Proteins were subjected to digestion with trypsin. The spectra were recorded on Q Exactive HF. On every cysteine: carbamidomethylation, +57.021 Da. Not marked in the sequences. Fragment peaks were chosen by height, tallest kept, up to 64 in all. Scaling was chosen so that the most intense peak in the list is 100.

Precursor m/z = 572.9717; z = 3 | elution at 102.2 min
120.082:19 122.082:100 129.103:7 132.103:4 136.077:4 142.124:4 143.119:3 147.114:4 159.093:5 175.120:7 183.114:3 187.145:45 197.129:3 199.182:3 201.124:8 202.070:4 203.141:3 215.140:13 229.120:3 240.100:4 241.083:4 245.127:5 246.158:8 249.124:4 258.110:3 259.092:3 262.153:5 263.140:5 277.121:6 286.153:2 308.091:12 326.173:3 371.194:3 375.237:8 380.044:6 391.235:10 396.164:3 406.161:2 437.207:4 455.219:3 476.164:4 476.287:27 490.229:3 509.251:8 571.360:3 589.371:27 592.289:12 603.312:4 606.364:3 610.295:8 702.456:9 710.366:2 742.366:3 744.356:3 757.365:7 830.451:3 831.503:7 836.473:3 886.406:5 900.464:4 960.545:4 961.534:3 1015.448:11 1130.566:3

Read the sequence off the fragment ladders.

For precursor m/z 572.9717 and charge 3+: neutral mass 1715.893 Da.

y ladder, starting at 19.018 for water plus a proton, read from the C-terminus:
y1 175.120: +156.102 = R
y2 262.153: +87.033 = S
y3 375.237: +113.084 = L/I
y4 476.287: +101.050 = T
y5 589.371: +113.084 = L/I
y6 702.456: +113.085 = L/I
y7 831.503: +129.047 = E
y8 960.545: +129.042 = E
From the last y ion up to MH+: 756.36 = an unresolved gap

Starting from a proton (1.007), the b series reads from the N-terminus:
b? 396.164: +395.157 = an unresolved gap
b? 509.251: +113.087 = L/I
b? 610.295: +101.044 = T
b? 757.365: +147.070 = F
b? 886.406: +129.041 = E
b? 1015.448: +129.042 = E

These steps get as far as [395.157 Da]LTFEELLTLSR, leaving the gaps open. Leu and Ile weigh the same, so both are written L.

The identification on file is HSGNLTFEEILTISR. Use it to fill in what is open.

HSGN accounts for the 395.157 gap (calc. 395.155).
Calculated mass 1715.884 Da; observed 1715.893 Da.

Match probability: 99%
Peak labels: 120.08 imm(F); 175.12 y(1); 245.13 y(2)-NH3; 262.15 y(2); 375.24 y(3); 396.16 b(4); 406.16 internal-FEE; 476.29 y(4); 509.25 b(5); 571.36 y(5)-H2O; 589.37 y(5); 592.29 b(6)-H2O; 610.30 b(6); 702.46 y(6); 757.37 b(7); 831.50 y(7); 886.41 b(8); 960.55 y(8); 1015.45 b(9)